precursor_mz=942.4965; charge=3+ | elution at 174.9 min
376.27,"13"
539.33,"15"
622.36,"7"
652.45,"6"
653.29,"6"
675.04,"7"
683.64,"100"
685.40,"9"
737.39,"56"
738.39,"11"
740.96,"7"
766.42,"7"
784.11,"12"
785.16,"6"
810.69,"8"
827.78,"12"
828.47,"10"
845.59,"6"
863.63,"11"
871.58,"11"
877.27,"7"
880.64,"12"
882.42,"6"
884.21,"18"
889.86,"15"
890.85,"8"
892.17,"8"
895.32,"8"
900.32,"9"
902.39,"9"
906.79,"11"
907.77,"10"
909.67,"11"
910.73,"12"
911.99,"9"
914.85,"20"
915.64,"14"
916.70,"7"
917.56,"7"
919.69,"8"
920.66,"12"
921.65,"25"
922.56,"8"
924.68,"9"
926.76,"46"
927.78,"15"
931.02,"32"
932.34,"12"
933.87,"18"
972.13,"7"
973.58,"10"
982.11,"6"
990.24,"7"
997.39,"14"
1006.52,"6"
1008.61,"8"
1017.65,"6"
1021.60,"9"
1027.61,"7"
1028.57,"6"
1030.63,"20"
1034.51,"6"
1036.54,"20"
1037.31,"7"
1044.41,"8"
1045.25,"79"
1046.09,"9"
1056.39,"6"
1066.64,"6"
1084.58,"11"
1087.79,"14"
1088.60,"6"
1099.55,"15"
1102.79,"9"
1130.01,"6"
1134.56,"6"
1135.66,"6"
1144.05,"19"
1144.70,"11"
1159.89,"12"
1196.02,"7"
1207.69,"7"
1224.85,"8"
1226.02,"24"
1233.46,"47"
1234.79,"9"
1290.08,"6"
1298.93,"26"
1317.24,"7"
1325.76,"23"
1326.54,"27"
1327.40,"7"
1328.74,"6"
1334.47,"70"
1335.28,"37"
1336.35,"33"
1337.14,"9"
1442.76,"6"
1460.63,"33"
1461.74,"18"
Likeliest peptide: [+229.1629]-MFNDFLSSSSDK[+229.1629]QNNLYK[+229.1629] (99%)
Molecular formula: C117[13C]12H200N27[15N]3O38S
Theoretical neutral mass: 2824.4674 Da
Protein match: Hydroxymethylglutaryl-CoA synthase, mitochondrial (Hmgcs2, P22791)
Location: 316-333
Taxon: Rattus norvegicus
Observed mass: 2824.468 Da
Specificity: one end was not made by the enzyme
Order not fixed by the main ion series: none
Annotation: y1 376.27 | y2 539.33 | b3 622.36 | y3 652.45 | y7(2+) 683.64 | b4 737.39 | b4 M+1 738.39 | y8(2+) 740.96 | y4 766.42 | y11(2+) 871.58 | y5 880.64 | b5 884.21 | b12(2+) 909.67 | y12(2+) 914.85 | b13(2+) 973.58 | b6 997.39 | y6 1008.61 | b14-H2O(2+) 1021.60 | b14(2+) 1030.63 | y14(2+) 1045.25 | b7 1084.58 | b15(2+) 1087.79 | y15(2+) 1102.79 | b16(2+) 1144.05 | y16(2+) 1159.89 | b17(2+) 1226.02 | y17(2+) 1233.46 | b11 1460.63 | b11 M+1 1461.74

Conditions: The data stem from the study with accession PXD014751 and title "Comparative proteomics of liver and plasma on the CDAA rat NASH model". This sample is of Rattus norvegicus origin. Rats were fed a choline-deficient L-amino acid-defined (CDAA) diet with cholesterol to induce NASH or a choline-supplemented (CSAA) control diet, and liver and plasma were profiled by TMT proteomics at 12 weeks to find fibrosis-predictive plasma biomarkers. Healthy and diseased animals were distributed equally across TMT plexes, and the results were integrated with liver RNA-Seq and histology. Recorded for this sample: strain: Han Wistar (RjHan:WI); time: 12 weeks on diet; diet: CDAA and CSAA animals mixed in one TMT plex. Proteins were cut into peptides with trypsin. Measured on Orbitrap Fusion Lumos (CID). Expect fragment mass errors of up to 0.5 m/z.